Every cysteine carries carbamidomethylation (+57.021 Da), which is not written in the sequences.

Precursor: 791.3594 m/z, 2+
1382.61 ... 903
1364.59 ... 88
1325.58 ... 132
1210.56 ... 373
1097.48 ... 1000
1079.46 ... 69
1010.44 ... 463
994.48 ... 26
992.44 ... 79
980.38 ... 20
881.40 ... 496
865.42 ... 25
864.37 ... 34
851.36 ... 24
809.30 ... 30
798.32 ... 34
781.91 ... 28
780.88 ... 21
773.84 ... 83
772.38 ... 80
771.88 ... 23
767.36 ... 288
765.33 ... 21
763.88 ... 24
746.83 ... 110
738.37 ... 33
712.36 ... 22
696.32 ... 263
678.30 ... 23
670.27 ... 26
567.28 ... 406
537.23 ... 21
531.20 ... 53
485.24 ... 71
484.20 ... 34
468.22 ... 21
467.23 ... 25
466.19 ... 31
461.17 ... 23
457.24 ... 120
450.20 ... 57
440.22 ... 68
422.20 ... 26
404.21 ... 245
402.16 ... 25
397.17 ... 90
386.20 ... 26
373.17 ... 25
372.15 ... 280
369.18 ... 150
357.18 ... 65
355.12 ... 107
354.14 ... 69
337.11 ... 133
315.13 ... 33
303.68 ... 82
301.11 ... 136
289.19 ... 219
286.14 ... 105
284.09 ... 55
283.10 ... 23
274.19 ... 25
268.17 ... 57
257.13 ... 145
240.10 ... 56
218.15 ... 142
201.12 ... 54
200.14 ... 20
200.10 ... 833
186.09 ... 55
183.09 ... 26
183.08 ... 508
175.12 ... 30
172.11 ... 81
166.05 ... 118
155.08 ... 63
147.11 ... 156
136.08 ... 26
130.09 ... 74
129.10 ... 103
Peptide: AQGDLSENAEYDAAK 99%
PTMs: none
Calculated monoisotopic mass: 1580.6954 Da
Precursor mass error: +5.6 ppm
Explained intensity: 83%
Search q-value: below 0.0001
Annotation:
mz,ion
1097.48,y10
1382.61,y13
200.10,b2
183.08,b2-NH3
881.40,y8
1010.44,y9
567.28,y5
1210.56,y11
767.36,y7
372.15,b4
696.32,y6
404.21,y4
289.19,y3
147.11,y1
257.13,b3
218.15,y2
301.11,QGD internal
1325.58,y12
457.24,a5
746.83,y14-H2O 2+
355.12,b4-NH3
286.14,GDL internal
129.10,y1-H2O
1364.59,y13-H2O
172.11,a2
992.44,y9-H2O
130.09,y1-NH3
485.24,b5
354.14,b4-H2O
1079.46,y10-H2O
240.10,b3-NH3
186.09,QG internal
201.12,y2-NH3
864.37,y8-NH3
798.32,b8-NH3
315.13,ENA internal
136.08,Y immonium
386.20,y4-H2O
467.23,b5-H2O
373.17,GDLS internal
402.16,SENA internal
200.14,y2-H2O

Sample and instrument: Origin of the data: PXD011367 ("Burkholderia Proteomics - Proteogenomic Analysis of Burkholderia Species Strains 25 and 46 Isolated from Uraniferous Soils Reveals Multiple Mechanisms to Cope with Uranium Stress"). organism=Burkholderia sp. H5.7(2011). Recorded for this sample: strain: SRS-46; genome: SAMN08567954; material: cells; treatment: untreated (no uranium); dose: 0 µM uranium; time: 1 day; medium: 4 M medium with 0.04% yeast extract. Peptides were produced with trypsin as the protease. Acquisition was done on Q Exactive.